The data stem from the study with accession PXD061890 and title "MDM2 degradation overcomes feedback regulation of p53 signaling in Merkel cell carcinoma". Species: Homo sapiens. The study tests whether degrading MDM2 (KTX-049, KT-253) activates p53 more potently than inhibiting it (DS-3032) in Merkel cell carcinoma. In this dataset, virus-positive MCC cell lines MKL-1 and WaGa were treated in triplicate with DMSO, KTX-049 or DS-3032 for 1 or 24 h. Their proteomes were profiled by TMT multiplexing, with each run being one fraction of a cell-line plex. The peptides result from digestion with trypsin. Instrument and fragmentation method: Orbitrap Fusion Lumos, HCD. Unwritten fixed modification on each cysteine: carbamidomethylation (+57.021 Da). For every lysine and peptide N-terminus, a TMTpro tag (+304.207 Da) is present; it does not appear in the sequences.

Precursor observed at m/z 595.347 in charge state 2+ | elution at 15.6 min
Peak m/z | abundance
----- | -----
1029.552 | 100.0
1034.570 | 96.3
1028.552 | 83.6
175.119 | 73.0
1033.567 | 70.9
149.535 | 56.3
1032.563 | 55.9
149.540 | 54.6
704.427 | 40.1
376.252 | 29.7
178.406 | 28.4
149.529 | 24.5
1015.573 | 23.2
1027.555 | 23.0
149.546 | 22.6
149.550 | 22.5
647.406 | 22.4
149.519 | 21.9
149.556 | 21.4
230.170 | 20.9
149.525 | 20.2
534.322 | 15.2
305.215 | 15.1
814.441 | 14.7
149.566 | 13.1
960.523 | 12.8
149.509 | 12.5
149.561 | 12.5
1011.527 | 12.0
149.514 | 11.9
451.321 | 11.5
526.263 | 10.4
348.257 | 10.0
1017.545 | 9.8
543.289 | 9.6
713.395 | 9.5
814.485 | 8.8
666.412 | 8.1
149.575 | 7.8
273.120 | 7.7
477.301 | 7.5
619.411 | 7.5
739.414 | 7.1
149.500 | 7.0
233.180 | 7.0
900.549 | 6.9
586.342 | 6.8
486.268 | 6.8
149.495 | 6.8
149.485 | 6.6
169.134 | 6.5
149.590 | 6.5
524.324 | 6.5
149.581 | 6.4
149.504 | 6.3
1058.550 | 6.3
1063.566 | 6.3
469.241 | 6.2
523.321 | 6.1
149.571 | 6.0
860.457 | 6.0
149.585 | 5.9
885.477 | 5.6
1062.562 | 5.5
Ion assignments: 175.12: y1, 486.27: y4, 543.29: y5, 713.40: y7, 814.44: y8, 376.25: b1, 477.30: b2, 534.32: b3, 647.41: b4, 704.43: b5, 900.55: b7, 1015.57: b8, 273.12: y2-NH3, 469.24: y4-NH3, 526.26: y5-NH3, 348.26: a1, 619.41: a4, 586.34: parent-H2O 2+, 305.22: whole tag
Best match: ATGLGPVDR - 99%
PTMs: only the fixed ones | Chemical formula: C45[13C]7H89N13[15N]2O16 | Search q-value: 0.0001 | Source protein: Phosphoribosylformylglycinamidine synthase (PFAS, O15067) | Residues: 110-118 | Species: Homo sapiens